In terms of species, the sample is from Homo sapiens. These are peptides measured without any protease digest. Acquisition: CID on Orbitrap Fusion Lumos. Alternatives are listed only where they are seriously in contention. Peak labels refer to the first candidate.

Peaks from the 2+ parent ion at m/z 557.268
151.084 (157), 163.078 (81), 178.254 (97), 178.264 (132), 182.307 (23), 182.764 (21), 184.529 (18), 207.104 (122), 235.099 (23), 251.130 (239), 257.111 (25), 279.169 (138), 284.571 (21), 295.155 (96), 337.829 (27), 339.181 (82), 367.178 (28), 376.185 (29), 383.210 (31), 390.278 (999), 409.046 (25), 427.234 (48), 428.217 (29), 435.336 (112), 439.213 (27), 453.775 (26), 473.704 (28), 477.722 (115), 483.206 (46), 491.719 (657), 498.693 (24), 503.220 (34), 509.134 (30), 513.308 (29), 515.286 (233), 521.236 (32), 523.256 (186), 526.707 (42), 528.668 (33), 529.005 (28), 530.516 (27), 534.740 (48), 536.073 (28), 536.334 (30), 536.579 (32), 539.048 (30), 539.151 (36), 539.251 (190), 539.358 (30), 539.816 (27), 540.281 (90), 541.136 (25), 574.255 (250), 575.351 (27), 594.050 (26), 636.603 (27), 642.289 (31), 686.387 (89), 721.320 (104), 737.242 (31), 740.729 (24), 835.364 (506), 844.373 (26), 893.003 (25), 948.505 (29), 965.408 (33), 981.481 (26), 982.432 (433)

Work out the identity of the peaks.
[(279.17, "y2"), (540.28, "y4"), (574.26, "b5"), (721.32, "b6"), (835.36, "b7"), (982.43, "b8"), (376.19, "y3-NH3"), (523.26, "y4-NH3"), (965.41, "b8-NH3")]

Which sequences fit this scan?
M[Oxidation]PSEIFNFL
Match confidence: high

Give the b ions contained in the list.
b5, b6, b7 and b8.

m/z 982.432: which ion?
The identity of the m/z 982.432 peak is b8: the first 8 residues (MPSEIFNF), charge 1+.

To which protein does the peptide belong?
Alpha-2,8-sialyltransferase 8E (ST8SIA5, O15466), residues 350 to 358.

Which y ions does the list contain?
y2 and y4.